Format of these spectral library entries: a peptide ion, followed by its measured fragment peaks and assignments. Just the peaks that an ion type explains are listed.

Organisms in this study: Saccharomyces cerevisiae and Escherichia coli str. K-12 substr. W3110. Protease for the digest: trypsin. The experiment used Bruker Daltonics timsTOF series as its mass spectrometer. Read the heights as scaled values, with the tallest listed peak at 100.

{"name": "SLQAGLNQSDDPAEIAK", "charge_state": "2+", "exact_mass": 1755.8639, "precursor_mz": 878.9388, "mzs": [329.183, 331.238, 400.219, 439.225, 457.242, 460.278, 542.328, 552.320, 570.325, 628.366, 667.338, 684.367, 743.401, 795.396, 812.422, 858.413, 945.451, 1055.494, 1073.507, 1187.552, 1300.620, 1357.656, 1428.696, 1521.707, 1538.739], "intensities": [47, 15, 27, 11, 31, 15, 14, 11, 22, 100, 17, 13, 17, 10, 23, 24, 78, 11, 31, 83, 11, 41, 13, 18, 64], "annotation": ["b3", "y3", "b4", "b5-H2O", "b5", "y4", "a6", "b6-H2O", "b6", "y6", "b7-NH3", "b7", "y7", "b8-NH3", "b8", "y8", "y9", "y10-H2O", "y10", "y11", "y12", "y13", "y14", "b15-H2O", "y15-H2O"]}
Confidence: 99%

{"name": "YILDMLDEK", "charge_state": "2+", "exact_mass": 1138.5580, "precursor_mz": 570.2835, "mzs": [249.161, 258.147, 276.153, 342.202, 360.157, 391.184, 475.186, 504.265, 635.303, 750.330, 845.398, 863.418, 976.501], "intensities": [19, 10, 8, 7, 14, 17, 10, 15, 25, 39, 5, 100, 13], "annotation": ["a2", "y2-H2O", "y2", "internal ILD", "internal LDM", "y3", "internal DMLD", "y4", "y5", "y6", "y7-H2O", "y7", "y8"]}
Confidence: 99%